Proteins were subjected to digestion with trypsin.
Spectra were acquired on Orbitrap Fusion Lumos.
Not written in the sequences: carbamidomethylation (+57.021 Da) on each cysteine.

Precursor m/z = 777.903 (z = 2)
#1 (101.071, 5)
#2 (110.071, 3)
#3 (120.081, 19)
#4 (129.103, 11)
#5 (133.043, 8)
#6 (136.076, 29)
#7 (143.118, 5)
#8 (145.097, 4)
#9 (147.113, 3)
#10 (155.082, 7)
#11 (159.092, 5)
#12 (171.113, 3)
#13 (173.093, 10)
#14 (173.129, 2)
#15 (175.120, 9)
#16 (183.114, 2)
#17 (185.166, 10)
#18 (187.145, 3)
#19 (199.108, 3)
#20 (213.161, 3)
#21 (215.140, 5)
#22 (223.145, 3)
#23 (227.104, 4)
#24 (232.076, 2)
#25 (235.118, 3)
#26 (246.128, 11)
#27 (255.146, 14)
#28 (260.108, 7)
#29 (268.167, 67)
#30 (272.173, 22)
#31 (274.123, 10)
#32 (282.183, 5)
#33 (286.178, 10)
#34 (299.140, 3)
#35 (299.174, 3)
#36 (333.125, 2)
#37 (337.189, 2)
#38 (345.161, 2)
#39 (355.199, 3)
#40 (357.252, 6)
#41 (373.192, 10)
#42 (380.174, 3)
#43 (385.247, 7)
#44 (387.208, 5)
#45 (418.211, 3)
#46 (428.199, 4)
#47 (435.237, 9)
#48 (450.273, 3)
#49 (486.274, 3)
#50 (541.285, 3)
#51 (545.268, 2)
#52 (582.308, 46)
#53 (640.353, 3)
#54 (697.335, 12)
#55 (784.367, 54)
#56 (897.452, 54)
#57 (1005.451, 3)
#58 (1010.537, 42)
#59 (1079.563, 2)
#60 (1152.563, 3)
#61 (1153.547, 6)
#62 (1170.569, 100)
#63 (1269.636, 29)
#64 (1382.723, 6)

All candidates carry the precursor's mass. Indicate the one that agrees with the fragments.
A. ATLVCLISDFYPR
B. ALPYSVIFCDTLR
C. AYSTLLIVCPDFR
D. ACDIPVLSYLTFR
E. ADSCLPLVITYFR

Selected: A, ATLVCLISDFYPR.

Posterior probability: 0.99
Annotated peaks: y9 (1170.57) | b3-H2O (268.17) | y6 (784.37) | y7 (897.45) | y4 (582.31) | y8 (1010.54) | y10 (1269.64) | immonium Y (136.08) | y2 (272.17) | immonium F (120.08) | y2-NH3 (255.15) | y5 (697.34) | int(CL-CO) (246.13) | b3 (286.18) | int(CL) (274.12) | int(LVC) (373.19) | int(LV-CO) (185.17) | b2 (173.09) | y3 (435.24) | y1 (175.12) | immonium C(cam) (133.04) | int(VC) (260.11) | b2-H2O (155.08) | b4 (385.25) | a4 (357.25) | y9-NH3 (1153.55) | y11 (1382.72) | int(CLI) (387.21) | int(TL) (215.14) | a2 (145.10) | y3-NH3 (418.21) | int(LV) (213.16) | y9-H2O (1152.56) | b6-H2O (640.35) | int(LVCL) (486.27) | int(TL-CO) (187.15)